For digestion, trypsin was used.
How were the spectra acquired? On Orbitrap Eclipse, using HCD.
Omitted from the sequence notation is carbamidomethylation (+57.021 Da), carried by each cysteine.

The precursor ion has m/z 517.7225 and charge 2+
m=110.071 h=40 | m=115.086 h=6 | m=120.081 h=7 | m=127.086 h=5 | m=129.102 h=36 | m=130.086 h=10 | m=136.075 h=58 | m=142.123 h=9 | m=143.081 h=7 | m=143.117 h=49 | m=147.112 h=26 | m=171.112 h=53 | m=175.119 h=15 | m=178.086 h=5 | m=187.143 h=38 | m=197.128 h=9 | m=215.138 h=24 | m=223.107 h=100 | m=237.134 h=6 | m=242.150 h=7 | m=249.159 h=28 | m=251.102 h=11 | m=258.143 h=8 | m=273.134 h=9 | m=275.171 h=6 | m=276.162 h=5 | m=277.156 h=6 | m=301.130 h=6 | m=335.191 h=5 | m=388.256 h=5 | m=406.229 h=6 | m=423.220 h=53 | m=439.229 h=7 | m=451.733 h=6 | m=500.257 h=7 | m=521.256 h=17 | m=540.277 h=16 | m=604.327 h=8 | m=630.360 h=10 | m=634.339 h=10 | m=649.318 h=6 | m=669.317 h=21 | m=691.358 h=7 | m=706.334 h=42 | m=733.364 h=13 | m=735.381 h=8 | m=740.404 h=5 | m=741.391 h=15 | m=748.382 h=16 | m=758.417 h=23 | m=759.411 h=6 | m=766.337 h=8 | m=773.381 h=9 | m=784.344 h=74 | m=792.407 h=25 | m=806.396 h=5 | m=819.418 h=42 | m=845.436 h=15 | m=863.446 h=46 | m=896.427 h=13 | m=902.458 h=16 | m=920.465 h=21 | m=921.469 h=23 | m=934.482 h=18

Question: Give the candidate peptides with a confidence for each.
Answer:
1. SYDETYTR: 99%

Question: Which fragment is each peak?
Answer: Y immonium = 136.075; y1 = 175.119; a2 = 223.107; b2 = 251.102; y3 = 439.229; y4 = 540.277; y5 = 669.317; y6-H2O = 766.337; y6 = 784.344
Looks chimeric with: MGPGSSELQK (2+, m/z 517.25): y1 = 147.112; y2 = 275.171; y3 = 388.256; y5 = 604.327; y6 = 691.358; y7 = 748.382; y8 = 845.436; y9 = 902.458